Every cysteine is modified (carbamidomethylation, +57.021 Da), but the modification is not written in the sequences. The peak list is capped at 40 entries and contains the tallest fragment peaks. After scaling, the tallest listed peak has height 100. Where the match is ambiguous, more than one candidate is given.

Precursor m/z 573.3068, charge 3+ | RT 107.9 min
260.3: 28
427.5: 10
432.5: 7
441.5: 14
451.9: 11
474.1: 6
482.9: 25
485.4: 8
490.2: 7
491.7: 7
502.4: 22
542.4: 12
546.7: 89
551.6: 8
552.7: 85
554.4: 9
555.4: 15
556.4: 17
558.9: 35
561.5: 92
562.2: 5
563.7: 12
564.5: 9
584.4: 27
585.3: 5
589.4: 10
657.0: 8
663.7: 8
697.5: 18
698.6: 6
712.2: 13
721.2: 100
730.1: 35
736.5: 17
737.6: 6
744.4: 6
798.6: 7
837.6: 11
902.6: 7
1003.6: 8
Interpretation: NRDVVLTT[Dehydrated]TFVDDIK, 70%; alternatively NRDVVLT[Dehydrated]TTFVDDIK, 10%; alternatively NRDVVLTTT[Dehydrated]FVDDIK, 5%
Same sequence; the site is what is uncertain.
Protein match: Complement component C9 (C9, P02748)
Location: 310-324
Neutral mass: 1716.899 Da
Peaks accounted for under the best match: 721.2 [b13-H2O²⁺]; 558.9 [y10-H2O²⁺]; 730.1 [b13²⁺]; 260.3 [y2]; 584.4 [b5]; 482.9 [b9-H2O²⁺]; 502.4 [y9-H2O²⁺]; 697.5 [b6]; 556.4 [a5 or b10-H2O²⁺]; 736.5 [y6]; 441.5 [b8²⁺]; 837.6 [y7]; 451.9 [y8-H2O²⁺]; 589.4 [y5]; 1003.6 [y9-H2O]; 485.4 [b4]; 490.2 [y4]; 432.5 [b8-H2O²⁺]; 902.6 [y8-H2O]; 798.6 [b7]; 698.6 [b6 M+1]; 737.6 [y6 M+1]; 585.3 [b5 M+1]

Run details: Sample organism: Homo sapiens. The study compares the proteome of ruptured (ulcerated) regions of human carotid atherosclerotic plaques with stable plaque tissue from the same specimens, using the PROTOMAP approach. Recorded for this sample: material: carotid atherosclerotic plaque tissue; clinical group: carotid atherosclerosis; method: SDS-PAGE in-gel tryptic digest, label-free LC-MS/MS; fraction: gel band 160701145910. The enzyme used for digestion was trypsin. Fragmentation method: CID. Low-resolution MS/MS; allow 0.5 m/z on fragment masses.